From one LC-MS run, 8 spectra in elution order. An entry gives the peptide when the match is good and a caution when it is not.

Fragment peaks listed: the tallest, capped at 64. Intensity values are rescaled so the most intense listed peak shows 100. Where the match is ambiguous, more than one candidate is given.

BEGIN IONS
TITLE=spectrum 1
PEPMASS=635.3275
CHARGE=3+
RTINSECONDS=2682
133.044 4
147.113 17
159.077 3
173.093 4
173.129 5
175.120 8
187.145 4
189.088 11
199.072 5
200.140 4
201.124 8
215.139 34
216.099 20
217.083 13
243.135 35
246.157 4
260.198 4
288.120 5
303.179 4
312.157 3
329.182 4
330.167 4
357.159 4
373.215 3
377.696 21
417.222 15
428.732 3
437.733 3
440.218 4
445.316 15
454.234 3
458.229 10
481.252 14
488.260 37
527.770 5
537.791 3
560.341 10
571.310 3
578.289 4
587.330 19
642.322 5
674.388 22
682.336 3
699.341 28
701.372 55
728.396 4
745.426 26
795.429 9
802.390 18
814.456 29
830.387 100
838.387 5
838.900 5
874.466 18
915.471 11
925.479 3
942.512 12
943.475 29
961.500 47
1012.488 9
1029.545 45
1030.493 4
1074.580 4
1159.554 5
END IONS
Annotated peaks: -
Putative peptide: unknown

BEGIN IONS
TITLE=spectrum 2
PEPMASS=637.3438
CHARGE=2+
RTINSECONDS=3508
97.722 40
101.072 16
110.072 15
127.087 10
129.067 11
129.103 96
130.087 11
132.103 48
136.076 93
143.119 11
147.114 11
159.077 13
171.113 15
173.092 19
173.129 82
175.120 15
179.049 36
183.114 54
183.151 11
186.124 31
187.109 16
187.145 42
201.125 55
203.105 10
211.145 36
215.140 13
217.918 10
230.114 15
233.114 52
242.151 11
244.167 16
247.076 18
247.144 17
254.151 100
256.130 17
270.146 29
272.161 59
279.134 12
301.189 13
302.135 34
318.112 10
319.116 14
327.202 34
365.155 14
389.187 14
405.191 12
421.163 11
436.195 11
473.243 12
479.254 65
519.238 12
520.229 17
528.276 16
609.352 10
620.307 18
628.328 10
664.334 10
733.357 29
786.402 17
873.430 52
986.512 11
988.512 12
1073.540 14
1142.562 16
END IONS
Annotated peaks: y1 (147.114), y2 (244.167), y3 (301.189), y7 (786.402), y8 (873.430), y9 (986.512), y10 (1073.540), b2 (201.125), y1-H2O (129.103), y1-NH3 (130.087), y10-H2O 2+ (528.276), y11-H2O (1142.562), b2-H2O (183.114), b3-H2O (270.146), a2 (173.129), parent-H2O 2+ (628.328), immonium Q (101.072)
Putative peptide: LSSLSDQELGPK (0.90)
Protein match: Uncharacterized protein (NEMVEDRAFT_v1g217462, A7STY6) | Protein's organism: Nematostella vectensis | Order not shown by the fragments: L1-S2, D6-L9

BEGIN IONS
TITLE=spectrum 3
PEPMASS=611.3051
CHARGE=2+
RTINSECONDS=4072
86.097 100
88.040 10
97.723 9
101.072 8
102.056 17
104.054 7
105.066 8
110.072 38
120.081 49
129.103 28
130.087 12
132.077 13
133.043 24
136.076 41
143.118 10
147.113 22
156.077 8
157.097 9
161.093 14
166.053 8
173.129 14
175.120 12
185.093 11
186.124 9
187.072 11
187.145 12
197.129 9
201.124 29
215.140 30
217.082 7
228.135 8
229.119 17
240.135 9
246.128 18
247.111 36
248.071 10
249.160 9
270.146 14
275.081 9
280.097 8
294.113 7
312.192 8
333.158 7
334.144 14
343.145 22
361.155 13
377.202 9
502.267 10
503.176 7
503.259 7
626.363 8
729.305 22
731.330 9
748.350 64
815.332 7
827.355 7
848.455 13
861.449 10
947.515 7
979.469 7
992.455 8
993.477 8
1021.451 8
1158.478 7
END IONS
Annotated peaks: y1 (147.113), y3 (377.202), y7 (848.455), y8 (947.515), b2 (275.081), y1-H2O (129.103), y1-NH3 (130.087), immonium L/I (86.097), immonium E (102.056), immonium M (104.054), immonium C(cam) (133.043)
Putative peptide: NC(+57.02)VNMIITEK (0.60)

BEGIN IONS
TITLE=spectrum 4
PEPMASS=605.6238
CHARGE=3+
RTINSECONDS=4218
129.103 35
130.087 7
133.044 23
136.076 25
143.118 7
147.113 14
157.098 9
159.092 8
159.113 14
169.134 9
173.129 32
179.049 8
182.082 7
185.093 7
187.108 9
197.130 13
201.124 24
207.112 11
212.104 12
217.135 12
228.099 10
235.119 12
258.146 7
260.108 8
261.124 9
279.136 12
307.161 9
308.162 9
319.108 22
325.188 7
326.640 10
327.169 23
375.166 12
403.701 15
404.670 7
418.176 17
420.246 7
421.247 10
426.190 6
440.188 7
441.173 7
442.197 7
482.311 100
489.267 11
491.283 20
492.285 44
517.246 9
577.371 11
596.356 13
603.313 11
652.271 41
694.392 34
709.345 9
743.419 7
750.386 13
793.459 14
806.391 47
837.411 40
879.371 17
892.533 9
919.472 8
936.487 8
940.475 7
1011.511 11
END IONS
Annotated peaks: y1 (147.113), y7 (709.345), y8 (806.391), y8 2+ (403.701), y9 (919.472), b4 (441.173), b6 (652.271), b6 2+ (326.640), b7 2+ (375.166), y1-H2O (129.103), y1-NH3 (130.087), b8-NH3 (879.371), b8-NH3 2+ (440.188)
Putative peptide: SHSEPNPFLPSVSDSSK (0.90)
Protein match: Uncharacterized protein (NEMVEDRAFT_v1g235477, A7SH58) | Protein's organism: Nematostella vectensis | Order not shown by the fragments: S1-E4, P5-N6, S11-S16

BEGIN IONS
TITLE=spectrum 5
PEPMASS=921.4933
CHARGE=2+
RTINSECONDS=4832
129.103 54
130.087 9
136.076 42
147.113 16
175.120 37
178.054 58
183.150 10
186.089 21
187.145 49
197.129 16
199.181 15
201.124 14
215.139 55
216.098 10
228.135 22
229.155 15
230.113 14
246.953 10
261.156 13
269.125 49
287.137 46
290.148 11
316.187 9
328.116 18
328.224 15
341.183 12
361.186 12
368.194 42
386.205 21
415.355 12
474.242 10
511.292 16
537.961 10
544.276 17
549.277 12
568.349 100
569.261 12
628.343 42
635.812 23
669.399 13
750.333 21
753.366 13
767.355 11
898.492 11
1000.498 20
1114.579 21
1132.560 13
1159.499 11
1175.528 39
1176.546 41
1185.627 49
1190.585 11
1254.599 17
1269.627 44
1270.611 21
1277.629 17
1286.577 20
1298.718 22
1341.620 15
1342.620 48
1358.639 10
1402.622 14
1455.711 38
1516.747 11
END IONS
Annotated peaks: y1 (147.113), y2 (261.156), y5 (568.349), y6 (669.399), y9 (898.492), y11 (1114.579), y12 (1185.627), y13 (1298.718), b6 (544.276), y1-H2O (129.103), y1-NH3 (130.087), y11-NH3 2+ (549.277)
Putative peptide: TSAGQVIASEAASTPPINK (0.90)
Protein match: PID domain-containing protein (NEMVEDRAFT_v1g240462, A7RT00) | Protein's organism: Nematostella vectensis | Order not shown by the fragments: T1-V6, S9-E10, A11-S13, P15-I17

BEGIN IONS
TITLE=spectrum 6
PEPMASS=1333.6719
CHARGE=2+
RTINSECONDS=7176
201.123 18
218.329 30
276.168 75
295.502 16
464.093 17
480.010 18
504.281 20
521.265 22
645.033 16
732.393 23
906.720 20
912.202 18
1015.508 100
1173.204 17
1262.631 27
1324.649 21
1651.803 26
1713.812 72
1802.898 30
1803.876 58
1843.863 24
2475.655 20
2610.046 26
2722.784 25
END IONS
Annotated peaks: -
Putative peptide: no confident match

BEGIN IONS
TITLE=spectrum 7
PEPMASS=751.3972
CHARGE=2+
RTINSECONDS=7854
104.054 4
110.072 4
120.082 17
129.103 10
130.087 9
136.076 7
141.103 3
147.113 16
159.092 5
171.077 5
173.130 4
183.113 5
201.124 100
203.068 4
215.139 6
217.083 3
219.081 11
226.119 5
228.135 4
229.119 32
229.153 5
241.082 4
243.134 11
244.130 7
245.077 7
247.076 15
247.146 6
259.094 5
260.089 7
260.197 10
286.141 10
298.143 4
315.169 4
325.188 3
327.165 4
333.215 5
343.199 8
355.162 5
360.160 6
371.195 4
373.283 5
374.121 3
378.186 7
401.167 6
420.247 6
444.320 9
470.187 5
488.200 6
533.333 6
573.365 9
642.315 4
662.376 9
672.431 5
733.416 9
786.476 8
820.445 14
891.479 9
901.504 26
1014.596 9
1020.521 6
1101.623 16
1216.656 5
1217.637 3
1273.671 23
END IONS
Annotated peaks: y7 (901.504), y8 (1014.596), y9 (1101.623), y10 (1216.656), b3 (286.141), b4 (401.167), b5 (488.200), b5-H2O (470.187)
Putative peptide: DGLDSLDEIQIKR (0.80)
Another precursor seems to contribute: DMLEQLEDEEEASAELSSVK, charge 3, m/z 751.35; its peaks: y1 (147.113), b2 (247.076), y3 (333.215), b3 (360.160), y4 (420.247), y5 (533.333), y6 (662.376), y8 (820.445), y9 (891.479), y10 (1020.521)

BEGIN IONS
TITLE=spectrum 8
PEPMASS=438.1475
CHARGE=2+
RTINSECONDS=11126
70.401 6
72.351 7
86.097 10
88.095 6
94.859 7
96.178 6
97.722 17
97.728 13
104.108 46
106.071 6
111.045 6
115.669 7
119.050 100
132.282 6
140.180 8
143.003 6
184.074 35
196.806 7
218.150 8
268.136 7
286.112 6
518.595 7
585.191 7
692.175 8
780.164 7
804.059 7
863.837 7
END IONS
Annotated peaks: -
Putative peptide: no peptide assigned

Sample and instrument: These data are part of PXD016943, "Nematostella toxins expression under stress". Sample from Nematostella vectensis. Sample details: material: whole polyps (3 females pooled); strain: North Carolina population; treatment: control (20 °C, normal conditions). Protein cleavage by trypsin. Recorded with HCD fragmentation (instrument: Q Exactive).